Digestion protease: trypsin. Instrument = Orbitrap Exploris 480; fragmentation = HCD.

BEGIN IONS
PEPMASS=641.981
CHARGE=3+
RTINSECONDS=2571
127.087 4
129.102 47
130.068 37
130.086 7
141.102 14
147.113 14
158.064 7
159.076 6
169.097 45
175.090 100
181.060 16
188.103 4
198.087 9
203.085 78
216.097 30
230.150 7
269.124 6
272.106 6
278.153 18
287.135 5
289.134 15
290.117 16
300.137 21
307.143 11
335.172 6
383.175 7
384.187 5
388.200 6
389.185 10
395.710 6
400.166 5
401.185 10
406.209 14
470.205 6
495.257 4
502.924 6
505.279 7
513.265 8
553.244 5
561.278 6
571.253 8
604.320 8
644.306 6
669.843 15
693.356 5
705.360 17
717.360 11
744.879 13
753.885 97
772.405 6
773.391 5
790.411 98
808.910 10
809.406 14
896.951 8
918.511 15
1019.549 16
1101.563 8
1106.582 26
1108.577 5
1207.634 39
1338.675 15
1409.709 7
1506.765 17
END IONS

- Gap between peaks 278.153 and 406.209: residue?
  The gap comes to 128.056. The residue that fits is glutamine (Q), residue mass 128.059.

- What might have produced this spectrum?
  #1 MASQPAMTSTKPSTVQMK [0.99]

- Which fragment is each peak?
  129.102 -> y1-H2O, 130.086 -> y1-NH3, 141.102 -> int PA-CO, 147.113 -> y1, 159.076 -> int AS, 169.097 -> int PA, 175.090 -> a2, 188.103 -> int SQ-CO, 198.087 -> int SQ-H2O, 203.085 -> b2, 216.097 -> int SQ, 230.150 -> int TK, 269.124 -> int ASQ-H2O, 272.106 -> b3-H2O, 278.153 -> y2, 287.135 -> int ASQ, 290.117 -> b3, 300.137 -> int PAM, 384.187 -> int ASQP, 388.200 -> y3-H2O, 389.185 -> y3-NH3, 395.710 -> y7++, 400.166 -> b4-H2O, 401.185 -> int PAMT, 406.209 -> y3, 505.279 -> y4, 513.265 -> int PSTVQ, 604.320 -> y11++, 644.306 -> int PSTVQM, 669.843 -> y12++, 693.356 -> y6, 705.360 -> y13++, 744.879 -> y14-H2O++, 753.885 -> y14++, 772.405 -> y7-H2O, 773.391 -> y7-NH3, 790.411 -> y7, 808.910 -> y15-H2O++, 809.406 -> y15-NH3++, 896.951 -> y17++, 918.511 -> y8, 1019.549 -> y9, 1106.582 -> y10, 1207.634 -> y11, 1338.675 -> y12, 1409.709 -> y13, 1506.765 -> y14